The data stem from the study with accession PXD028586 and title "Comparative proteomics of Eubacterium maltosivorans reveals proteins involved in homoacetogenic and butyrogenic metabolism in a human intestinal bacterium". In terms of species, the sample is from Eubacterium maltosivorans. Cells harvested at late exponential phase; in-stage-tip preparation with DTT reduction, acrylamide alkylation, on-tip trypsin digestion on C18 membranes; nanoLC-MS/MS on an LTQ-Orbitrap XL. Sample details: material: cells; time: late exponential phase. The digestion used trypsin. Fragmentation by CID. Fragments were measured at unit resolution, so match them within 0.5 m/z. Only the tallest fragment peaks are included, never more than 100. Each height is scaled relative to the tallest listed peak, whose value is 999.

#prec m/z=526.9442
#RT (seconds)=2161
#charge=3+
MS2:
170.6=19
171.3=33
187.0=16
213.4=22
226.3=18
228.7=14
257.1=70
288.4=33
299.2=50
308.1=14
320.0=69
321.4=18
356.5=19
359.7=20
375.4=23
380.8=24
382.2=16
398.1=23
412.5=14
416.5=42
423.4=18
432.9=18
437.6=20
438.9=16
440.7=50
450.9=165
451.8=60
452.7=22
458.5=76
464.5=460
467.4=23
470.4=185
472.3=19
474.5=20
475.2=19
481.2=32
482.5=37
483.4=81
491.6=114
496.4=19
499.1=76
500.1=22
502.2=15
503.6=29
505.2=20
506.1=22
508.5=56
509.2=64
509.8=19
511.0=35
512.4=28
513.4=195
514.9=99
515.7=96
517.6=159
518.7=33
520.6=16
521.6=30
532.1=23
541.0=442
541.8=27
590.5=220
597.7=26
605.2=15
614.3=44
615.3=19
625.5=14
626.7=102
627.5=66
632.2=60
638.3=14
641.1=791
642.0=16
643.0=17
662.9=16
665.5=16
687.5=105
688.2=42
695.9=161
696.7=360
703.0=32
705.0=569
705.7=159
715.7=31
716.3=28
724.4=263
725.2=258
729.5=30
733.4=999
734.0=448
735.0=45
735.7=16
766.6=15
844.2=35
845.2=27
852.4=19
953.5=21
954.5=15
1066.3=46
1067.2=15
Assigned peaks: 513.4: y_4+; 614.3: y_5+ +T; 729.5: y_6+ +D; 491.6: y_8++ +HD; 541.0: y_9++ +V; 590.5: y_10++ +V; 641.1: y_11++ +T; 705.0: y_12++ +Q; 470.4: y_12+++; 733.4: y_13++ +G; 171.3: b_2+ +IG; 299.2: b_3+ +Q; 483.4: b_9++; 703.0: b_13++; 695.9: y_12-H2O++; 724.4: y_13-H2O++; 481.2: b_5-H2O+; 615.3: y_5+ 13C
Peptide matches:
1. IGQTVVHDDTPQIR [0.99]
Chemical formula: C67H111N21O23 | Mass error: -3.4 ppm | Share of listed intensity explained: 49% | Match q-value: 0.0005 | From protein: Large ribosomal subunit protein uL30 (rpmD, A0A4P9CA77) | Location: 32-45 | Species: Eubacterium maltosivorans | Neutral mass: 1577.811 Da | Order taken from the database: H7-D8, P11-I13